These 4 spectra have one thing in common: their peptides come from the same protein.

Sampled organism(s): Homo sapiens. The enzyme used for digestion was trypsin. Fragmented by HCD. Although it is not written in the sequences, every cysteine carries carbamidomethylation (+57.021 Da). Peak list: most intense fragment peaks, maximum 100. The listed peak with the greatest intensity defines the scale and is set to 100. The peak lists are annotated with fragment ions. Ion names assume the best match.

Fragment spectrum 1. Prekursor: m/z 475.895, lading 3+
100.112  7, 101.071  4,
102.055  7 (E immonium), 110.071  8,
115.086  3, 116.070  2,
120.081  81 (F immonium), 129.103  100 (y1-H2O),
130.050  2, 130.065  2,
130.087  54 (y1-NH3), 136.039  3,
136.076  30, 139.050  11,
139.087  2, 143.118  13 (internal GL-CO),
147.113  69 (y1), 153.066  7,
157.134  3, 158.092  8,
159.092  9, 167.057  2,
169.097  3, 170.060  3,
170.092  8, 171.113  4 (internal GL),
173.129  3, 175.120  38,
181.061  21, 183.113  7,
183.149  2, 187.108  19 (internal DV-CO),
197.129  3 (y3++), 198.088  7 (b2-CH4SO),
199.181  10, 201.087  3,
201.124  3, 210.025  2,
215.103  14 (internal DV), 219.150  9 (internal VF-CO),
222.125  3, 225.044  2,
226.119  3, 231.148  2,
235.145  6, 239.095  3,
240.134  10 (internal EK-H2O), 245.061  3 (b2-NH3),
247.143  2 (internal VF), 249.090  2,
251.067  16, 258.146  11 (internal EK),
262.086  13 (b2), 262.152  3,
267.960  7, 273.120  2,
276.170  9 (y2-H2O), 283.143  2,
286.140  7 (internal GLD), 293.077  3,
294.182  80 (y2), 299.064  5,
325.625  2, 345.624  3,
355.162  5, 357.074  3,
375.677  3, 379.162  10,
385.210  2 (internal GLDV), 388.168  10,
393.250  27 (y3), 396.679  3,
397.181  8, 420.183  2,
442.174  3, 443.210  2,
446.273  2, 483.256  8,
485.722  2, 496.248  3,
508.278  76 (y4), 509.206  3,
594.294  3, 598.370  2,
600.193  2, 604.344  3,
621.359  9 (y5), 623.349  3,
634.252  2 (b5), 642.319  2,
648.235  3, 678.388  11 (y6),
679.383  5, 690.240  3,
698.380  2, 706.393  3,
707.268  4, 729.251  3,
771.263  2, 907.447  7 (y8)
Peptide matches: {"NM[+15.9949]EKDNGLDVFK": "99%"}

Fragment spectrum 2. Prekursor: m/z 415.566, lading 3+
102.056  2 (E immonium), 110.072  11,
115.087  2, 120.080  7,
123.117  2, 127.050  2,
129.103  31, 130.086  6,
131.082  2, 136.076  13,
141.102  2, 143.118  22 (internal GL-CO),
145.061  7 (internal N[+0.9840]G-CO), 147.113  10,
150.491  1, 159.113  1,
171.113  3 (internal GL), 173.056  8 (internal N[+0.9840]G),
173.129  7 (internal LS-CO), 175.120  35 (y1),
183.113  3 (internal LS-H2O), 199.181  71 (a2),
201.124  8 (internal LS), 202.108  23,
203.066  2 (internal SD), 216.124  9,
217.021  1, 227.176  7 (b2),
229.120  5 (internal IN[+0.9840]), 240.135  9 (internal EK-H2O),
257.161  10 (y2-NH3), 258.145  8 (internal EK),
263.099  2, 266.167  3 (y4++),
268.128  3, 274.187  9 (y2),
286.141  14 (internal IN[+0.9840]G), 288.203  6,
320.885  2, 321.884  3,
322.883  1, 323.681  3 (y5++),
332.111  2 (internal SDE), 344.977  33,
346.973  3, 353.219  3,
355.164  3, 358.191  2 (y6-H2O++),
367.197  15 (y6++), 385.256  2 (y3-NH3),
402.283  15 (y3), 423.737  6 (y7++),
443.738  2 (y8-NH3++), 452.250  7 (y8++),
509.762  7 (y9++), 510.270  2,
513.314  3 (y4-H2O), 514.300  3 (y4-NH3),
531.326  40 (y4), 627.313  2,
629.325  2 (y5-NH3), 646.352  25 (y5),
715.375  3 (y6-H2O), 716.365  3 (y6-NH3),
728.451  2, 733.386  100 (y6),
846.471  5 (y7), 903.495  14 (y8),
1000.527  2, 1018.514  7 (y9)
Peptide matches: {"LIN[+0.9840]GLSDEKVR": "99%"}

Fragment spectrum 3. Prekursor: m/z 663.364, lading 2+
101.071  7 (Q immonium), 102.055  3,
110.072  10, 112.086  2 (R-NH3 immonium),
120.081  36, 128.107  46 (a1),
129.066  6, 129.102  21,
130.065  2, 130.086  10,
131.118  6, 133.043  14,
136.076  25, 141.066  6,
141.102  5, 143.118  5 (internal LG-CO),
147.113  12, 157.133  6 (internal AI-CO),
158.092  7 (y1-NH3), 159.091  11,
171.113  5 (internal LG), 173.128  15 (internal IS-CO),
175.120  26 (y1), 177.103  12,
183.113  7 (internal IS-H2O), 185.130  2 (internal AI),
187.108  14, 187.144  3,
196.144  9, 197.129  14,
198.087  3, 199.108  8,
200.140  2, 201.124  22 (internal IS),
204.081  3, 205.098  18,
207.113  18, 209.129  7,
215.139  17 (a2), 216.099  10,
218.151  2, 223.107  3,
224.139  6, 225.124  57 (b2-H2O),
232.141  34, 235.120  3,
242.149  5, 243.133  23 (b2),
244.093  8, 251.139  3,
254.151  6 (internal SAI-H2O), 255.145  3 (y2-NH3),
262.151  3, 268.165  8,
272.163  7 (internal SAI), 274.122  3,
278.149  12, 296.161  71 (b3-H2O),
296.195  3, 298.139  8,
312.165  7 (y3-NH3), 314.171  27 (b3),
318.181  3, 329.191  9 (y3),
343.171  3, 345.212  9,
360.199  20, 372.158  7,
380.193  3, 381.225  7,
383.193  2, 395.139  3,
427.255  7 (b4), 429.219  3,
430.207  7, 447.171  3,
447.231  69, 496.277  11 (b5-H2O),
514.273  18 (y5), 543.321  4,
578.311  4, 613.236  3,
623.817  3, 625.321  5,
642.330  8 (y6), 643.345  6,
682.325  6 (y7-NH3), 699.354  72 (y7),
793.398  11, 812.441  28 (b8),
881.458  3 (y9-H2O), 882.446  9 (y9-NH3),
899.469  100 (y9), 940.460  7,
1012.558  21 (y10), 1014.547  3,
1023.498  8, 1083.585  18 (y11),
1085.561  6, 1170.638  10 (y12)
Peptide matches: {"[+42.0106]-LSAISLGQGQGPR": "99%"}

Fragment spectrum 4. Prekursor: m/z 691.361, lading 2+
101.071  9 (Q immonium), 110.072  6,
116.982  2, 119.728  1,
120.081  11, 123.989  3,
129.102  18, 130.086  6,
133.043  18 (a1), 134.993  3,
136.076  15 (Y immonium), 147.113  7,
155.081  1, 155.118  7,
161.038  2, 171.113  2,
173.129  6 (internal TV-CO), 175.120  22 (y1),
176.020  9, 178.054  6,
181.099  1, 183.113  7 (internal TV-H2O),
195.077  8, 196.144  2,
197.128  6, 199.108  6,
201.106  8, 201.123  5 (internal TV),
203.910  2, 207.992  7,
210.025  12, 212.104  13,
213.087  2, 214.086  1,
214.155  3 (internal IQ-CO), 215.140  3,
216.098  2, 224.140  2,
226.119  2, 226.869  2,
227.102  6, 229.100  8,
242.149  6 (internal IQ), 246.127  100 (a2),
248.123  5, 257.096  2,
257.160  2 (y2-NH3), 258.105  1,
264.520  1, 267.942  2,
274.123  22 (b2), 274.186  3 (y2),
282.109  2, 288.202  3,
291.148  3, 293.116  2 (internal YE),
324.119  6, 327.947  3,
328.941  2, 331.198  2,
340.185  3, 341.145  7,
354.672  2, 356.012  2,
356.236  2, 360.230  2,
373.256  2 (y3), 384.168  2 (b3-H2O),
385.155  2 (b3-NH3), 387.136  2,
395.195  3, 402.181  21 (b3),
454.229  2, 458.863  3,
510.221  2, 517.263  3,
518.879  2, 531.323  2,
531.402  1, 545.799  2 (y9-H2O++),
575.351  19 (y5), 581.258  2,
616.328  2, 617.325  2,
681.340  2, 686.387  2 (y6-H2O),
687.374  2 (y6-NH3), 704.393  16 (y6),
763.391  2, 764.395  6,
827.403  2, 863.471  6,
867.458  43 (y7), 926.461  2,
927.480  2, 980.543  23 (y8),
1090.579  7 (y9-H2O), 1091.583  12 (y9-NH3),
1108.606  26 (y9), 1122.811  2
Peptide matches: {"CIQLYETTVVR": "99%"}

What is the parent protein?
Dynein axonemal heavy chain 1 (DNAH1, Q9P2D7).